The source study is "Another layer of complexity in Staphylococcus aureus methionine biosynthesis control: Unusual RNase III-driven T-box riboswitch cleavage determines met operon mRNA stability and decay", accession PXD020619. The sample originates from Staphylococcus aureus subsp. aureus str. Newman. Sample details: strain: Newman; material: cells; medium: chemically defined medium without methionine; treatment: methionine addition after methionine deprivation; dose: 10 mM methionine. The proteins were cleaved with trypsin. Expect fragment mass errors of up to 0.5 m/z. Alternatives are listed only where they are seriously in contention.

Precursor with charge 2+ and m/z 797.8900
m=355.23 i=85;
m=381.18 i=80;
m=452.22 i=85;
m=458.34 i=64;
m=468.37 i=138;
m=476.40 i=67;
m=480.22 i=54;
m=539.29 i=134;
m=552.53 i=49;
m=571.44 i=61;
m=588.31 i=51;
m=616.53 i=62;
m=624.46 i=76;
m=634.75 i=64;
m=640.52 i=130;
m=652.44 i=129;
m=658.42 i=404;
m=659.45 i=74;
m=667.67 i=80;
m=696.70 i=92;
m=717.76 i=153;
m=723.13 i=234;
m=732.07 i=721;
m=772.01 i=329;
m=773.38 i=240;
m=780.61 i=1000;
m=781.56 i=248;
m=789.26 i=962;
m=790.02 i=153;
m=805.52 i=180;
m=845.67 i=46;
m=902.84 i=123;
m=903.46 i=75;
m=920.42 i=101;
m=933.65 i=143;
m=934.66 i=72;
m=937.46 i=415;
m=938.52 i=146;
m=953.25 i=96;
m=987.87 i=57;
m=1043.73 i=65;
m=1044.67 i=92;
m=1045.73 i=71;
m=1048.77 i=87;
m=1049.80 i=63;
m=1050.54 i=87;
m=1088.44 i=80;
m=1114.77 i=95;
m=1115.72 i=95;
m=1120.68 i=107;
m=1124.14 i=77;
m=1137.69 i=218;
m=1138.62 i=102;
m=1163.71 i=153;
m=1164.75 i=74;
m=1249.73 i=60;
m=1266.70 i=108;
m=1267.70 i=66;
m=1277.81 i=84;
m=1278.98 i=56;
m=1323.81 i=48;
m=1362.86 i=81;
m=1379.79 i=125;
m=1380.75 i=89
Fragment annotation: y9 = 937.46; y10 +L = 1050.54; y11 +S = 1137.69; y12 +E = 1266.70; y13 +L = 1379.79; b4 = 458.34; b6 +SL = 658.42; b7 +F = 805.52; b8 +K = 933.65; b9 +D = 1048.77; b10 +D = 1163.71; b11 +N = 1277.81; b14++ +GGA = 732.07; y8-NH3 = 773.38; y9-NH3 = 920.42; y11-NH3 = 1120.68; b6-H2O = 640.52; precursor-H2O++ = 789.26; b6 13C = 659.45; b8 13C = 934.66; y9 13C = 938.52; b9 13C = 1049.80; y11 13C = 1138.62; b10 13C = 1164.75; y12 13C = 1267.70; b11 13C = 1278.98; y13 13C = 1380.75
Peptide: SKLESLFKDDNGGAN
Posterior probability: 0.99
Lower-ranked matches: none
PTMs: none
Mass error: +1.2 ppm
Cleavages seen: 11 of 14
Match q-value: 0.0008
Protein: Uncharacterized protein (NWMN_2332, A0A0H3KAC7)
Residues: 205-219
Taxon: Staphylococcus aureus
Order not shown by the fragments: S1-K2, G12-A14